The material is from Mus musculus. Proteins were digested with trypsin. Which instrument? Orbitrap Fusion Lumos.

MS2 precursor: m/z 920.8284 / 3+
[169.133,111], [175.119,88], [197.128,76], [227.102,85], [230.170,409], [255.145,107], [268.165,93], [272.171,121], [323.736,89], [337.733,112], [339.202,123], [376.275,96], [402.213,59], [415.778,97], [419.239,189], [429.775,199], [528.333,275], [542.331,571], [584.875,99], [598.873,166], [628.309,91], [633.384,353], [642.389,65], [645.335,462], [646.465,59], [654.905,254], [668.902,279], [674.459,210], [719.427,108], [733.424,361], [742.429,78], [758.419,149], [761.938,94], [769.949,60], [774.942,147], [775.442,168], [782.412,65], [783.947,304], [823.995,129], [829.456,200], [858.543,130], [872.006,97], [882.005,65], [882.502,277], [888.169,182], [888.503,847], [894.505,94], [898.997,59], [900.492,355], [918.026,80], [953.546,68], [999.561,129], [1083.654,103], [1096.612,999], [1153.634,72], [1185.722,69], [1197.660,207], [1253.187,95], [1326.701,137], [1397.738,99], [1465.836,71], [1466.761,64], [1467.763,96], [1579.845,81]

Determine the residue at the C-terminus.
Arginine, R.

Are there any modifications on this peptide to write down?
Yes, namely a TMT 6/10/11-plex tag on the N-terminus, a TMT 6/10/11-plex tag on K2 and phosphorylation on S8.

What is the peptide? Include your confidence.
{"(+229.16)-SK(+229.16)PSPQLS(+79.97)AETPVAALPEFPR": "confident, 99%"}

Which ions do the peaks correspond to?
169.133: int. PV-CO, 175.119: y1, 197.128: int. PV, 227.102: int. PE, 230.170: tag ion, 255.145: y2-NH3, 268.165: int. PVA, 272.171: y2, 337.733: b2++, 339.202: int. PQL, 402.213: y3-NH3, 419.239: y3, 429.775: b4++, 542.331: b6++, 598.873: b7++, 628.309: y5-NH3, 633.384: b8-H3PO4++, 645.335: y5, 646.465: a2, 668.902: b9-H3PO4++, 674.459: b2, 733.424: b10-H3PO4++, 758.419: y6, 782.412: b10++, 783.947: b11-H3PO4++, 829.456: y7, 858.543: b4, 882.005: b13-H3PO4++, 888.169: prec-H3PO4+++, 900.492: y8, 999.561: y9, 1083.654: b6, 1096.612: y10, 1197.660: y11, 1326.701: y12, 1397.738: y13, 1465.836: b10-H3PO4, 1466.761: y14-H3PO4, 1467.763: y14-H3PO4 M+1, 1579.845: y15-H3PO4

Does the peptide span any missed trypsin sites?
No missed cleavages.